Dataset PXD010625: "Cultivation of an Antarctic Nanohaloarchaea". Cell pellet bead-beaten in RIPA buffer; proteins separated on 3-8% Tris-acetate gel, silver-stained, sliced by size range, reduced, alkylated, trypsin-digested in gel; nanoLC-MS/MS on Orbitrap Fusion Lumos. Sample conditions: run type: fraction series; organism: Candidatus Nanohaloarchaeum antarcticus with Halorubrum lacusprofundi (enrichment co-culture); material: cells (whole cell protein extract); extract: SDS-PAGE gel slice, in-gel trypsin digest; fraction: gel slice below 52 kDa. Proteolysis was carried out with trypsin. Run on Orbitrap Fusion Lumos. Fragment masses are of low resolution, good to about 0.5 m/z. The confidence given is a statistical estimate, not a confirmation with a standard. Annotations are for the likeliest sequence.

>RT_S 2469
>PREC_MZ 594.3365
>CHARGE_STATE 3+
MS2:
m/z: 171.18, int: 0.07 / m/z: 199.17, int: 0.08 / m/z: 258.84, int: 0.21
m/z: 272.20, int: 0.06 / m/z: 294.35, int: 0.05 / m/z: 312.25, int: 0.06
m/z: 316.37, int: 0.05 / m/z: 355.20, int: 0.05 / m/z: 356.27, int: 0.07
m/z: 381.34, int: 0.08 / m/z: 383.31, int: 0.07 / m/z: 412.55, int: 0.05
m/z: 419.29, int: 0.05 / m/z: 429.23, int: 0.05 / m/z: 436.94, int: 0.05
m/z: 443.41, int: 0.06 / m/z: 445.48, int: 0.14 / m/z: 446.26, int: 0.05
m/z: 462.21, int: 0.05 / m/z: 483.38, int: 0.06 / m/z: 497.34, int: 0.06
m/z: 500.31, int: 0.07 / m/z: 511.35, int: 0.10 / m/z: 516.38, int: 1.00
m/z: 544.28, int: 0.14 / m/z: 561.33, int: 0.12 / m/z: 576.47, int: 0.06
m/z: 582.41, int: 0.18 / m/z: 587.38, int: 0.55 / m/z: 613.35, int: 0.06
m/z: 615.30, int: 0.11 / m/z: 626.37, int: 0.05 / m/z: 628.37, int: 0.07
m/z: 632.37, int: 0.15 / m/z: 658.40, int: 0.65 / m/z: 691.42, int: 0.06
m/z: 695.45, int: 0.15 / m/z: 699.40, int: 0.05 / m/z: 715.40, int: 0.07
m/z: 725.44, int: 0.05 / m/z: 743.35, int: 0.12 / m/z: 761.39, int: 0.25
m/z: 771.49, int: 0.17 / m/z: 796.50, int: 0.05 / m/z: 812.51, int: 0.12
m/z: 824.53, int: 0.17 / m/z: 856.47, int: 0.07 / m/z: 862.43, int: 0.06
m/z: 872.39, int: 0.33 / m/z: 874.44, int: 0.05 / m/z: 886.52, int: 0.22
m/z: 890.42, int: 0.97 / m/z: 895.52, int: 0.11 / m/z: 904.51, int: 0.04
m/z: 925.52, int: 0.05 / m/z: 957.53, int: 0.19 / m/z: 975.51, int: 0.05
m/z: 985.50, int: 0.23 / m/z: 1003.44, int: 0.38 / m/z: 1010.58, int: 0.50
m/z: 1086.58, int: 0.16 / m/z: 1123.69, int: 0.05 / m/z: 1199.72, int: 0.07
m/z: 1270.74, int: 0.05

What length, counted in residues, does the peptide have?
Length: 17 residues.

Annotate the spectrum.
a2 = 171.18 | b2 = 199.17 | y4^2 = 258.84 | y2 = 272.20 | b3 = 312.25 | b4 = 383.31 | y3 = 419.29 | a5 = 483.38 | b5 = 511.35 | y4 = 516.38 | y10^2 = 544.28 | b6 = 582.41 | y5 = 587.38 | y6 = 658.40 | b7 = 695.45 | y7 = 771.49 | b8 = 824.53 | y8 = 886.52 | b9 = 895.52 | y9 = 957.53 | b10 = 1010.58 | y10 = 1086.58 | b11 = 1123.69 | y11 = 1199.72 | y12 = 1270.74

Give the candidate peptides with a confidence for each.
VVLAQALEADLAAPFPR, probability 0.99

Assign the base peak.
m/z 516.38 = y4; the last 4 residues (PFPR), charge 1+.

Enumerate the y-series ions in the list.
y2, y3, y4, y5, y6, y7, y8, y9, y10, y11 and y12.